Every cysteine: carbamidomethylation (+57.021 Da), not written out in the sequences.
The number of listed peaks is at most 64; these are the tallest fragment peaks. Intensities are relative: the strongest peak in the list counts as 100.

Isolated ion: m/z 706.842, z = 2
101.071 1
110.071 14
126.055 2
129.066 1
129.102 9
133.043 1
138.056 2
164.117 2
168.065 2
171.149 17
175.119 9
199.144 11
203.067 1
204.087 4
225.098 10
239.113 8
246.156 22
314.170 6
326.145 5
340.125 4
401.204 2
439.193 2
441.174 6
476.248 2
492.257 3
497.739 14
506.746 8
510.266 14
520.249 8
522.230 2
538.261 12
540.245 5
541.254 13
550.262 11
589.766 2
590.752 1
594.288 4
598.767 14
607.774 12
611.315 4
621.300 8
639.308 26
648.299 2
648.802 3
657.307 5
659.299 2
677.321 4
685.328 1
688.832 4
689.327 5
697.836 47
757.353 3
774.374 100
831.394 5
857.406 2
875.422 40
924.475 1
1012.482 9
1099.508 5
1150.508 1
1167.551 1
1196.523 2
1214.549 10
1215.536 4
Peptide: VVDSHTPSNTEAR, 99%
Modified residues: none; Monoisotopic mass: 1411.6692 Da; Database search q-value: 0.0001; Organism: Giardia intestinalis; Residues whose order the peaks leave open: S8-N9, T10-E11
Labelled peaks: y1 = 175.119 | y2 = 246.156 | y4 = 476.248 | y6 = 677.321 | y7 = 774.374 | y8 = 875.422 | y9 = 1012.482 | y9^2 = 506.746 | y10 = 1099.508 | y10^2 = 550.262 | y11 = 1214.549 | y11^2 = 607.774 | y12^2 = 657.307 | b2 = 199.144 | b3 = 314.170 | b4 = 401.204 | b5 = 538.261 | b6 = 639.308 | y7-NH3 = 757.353 | y8-H2O = 857.406 | y9-H2O^2 = 497.739 | y10-H2O^2 = 541.254 | y11-H2O = 1196.523 | y11-H2O^2 = 598.767 | y12-H2O^2 = 648.299 | y12-NH3^2 = 648.802 | b5-H2O = 520.249 | b6-H2O = 621.300 | b11-NH3 = 1150.508 | a2 = 171.149 | a5 = 510.266 | a6 = 611.315 | p-H2O^2 = 697.836 | int(DS) = 203.067 | int(SH) = 225.098 | int(HT) = 239.113 | int(SHT) = 326.145 | int(DSH) = 340.125 | int(VDSH) = 439.193 | int(DSHT) = 441.174 | H immonium = 110.071

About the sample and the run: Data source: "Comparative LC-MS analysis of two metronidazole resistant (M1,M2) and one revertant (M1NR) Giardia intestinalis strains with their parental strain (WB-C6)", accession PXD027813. Material from Giardia lamblia ATCC 50803 was analysed. Sample conditions: material: trophozoite cells; medium: TYI-S-33; strain: WB-C6; genotype: parental, metronidazole sensitive. The proteins had been digested by trypsin. Fragmentation by HCD; spectra measured on Q Exactive Plus.